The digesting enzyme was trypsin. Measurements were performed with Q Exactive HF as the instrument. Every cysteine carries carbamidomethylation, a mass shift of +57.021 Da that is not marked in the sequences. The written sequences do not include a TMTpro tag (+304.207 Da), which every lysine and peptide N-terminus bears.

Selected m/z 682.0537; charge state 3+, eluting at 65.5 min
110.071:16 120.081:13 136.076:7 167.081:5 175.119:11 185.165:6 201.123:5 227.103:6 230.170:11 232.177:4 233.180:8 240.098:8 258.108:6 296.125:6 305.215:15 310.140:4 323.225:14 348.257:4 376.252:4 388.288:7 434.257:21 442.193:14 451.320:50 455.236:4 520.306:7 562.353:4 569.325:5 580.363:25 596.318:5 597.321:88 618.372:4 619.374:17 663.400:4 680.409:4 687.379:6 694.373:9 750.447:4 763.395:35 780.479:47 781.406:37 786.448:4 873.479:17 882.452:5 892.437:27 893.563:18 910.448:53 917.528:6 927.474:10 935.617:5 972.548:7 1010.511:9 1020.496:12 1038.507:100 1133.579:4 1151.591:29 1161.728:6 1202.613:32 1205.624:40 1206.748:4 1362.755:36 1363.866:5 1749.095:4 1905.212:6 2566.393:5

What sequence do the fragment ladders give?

Taking the precursor at m/z 682.0537 with its charge of 3+, we get a neutral mass of 2043.139 Da.

For the y series, read from the C-terminus and start from water plus a proton (19.018):
y1 451.320: +432.302 = K(+304.21)
y2 580.363: +129.043 = E
y4 780.479: +200.116 = a mass that would fit L/I + S, or T + V
y5 893.563: +113.084 = L/I
From the end of the y ladder to the whole peptide (MH+): 1150.58 = unidentified residues

b series, N-terminal end first, starting from the mass of a proton (1.007):
b1 434.257: +433.250 = E with the terminal +304.21
b2 597.321: +163.064 = Y
b3 694.373: +97.052 = P
b4 781.406: +87.033 = S
b5 910.448: +129.042 = E
b6 1038.507: +128.059 = Q
b7 1151.591: +113.084 = L/I

These singly charged ions give only part of the sequence: EYPSEQLL{200.116}EK. L is written for L/I.

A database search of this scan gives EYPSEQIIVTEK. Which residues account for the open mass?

- VT: calculated 200.116, observed 200.116
Whole peptide: calculated 2043.139 Da, measured 2043.139.

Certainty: 0.99
Peak assignments: 136.076 -> imm(Y), 201.123 -> internal-VT, 240.098 -> internal-EQ-H2O, 258.108 -> internal-EQ, 305.215 -> cleaved tag, 434.257 -> b1, 442.193 -> internal-PSEQ, 451.320 -> y1, 562.353 -> y2-H2O, 569.325 -> a2, 580.363 -> y2, 597.321 -> b2, 663.400 -> y3-H2O, 694.373 -> b3, 763.395 -> b4-H2O, 780.479 -> y4, 781.406 -> b4, 882.452 -> a5, 892.437 -> b5-H2O, 893.563 -> y5, 910.448 -> b5, 1010.511 -> a6, 1020.496 -> b6-H2O, 1038.507 -> b6, 1133.579 -> b7-H2O, 1151.591 -> b7